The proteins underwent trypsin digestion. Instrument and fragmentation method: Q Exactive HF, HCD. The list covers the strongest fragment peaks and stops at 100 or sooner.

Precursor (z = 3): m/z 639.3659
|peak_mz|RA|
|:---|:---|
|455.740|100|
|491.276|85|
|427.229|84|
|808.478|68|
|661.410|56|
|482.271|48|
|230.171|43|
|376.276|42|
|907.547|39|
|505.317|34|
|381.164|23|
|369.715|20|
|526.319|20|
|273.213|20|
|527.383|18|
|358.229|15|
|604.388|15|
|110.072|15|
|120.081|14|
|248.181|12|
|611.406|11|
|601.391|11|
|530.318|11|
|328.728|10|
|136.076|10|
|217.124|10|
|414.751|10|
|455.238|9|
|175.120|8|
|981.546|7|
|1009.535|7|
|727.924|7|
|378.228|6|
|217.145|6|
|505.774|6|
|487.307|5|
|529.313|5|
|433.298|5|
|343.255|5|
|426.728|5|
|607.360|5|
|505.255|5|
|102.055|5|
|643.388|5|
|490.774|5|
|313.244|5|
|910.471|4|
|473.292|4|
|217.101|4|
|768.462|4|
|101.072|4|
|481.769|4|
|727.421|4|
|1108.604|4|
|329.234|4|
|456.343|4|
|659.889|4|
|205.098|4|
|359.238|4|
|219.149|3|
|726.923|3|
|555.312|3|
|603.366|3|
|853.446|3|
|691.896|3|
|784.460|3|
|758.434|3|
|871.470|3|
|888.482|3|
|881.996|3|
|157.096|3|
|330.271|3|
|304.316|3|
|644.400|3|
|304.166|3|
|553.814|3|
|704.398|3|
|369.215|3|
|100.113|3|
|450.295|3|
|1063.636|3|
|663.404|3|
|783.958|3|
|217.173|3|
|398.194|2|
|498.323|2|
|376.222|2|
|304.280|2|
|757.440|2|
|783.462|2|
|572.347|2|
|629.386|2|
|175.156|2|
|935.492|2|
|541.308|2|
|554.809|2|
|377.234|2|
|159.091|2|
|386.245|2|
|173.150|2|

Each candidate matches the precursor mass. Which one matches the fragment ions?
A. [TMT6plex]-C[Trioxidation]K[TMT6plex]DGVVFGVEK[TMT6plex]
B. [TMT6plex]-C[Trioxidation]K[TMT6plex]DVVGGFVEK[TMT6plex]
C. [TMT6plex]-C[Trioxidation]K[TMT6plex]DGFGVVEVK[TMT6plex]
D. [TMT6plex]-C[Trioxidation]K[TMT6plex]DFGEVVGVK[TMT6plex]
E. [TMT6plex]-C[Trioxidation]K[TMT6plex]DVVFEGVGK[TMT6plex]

A: [TMT6plex]-C[Trioxidation]K[TMT6plex]DGVVFGVEK[TMT6plex]. Matched fragment ions of the b and y series: 17 for A, 12 for B, 10 for C, 7 for D and 8 for E.

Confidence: high
Interpreted peaks:
102.055,immonium E
120.081,immonium F
157.096,internal-GV
205.098,internal-FG
230.171,whole tag
304.166,internal-VFG
369.715,b2^2
376.276,y1
381.164,b1
427.229,b3^2
455.740,b4^2
473.292,internal-K[TMT6plex]D
487.307,y2-H2O
505.317,y2
554.809,b6^2
604.388,y3
629.386,internal-K[TMT6plex]DGV
661.410,y4
768.462,y10^2
808.478,y5
853.446,b3
907.547,y6
910.471,b4
981.546,a5
1009.535,b5
1063.636,y8
1108.604,b6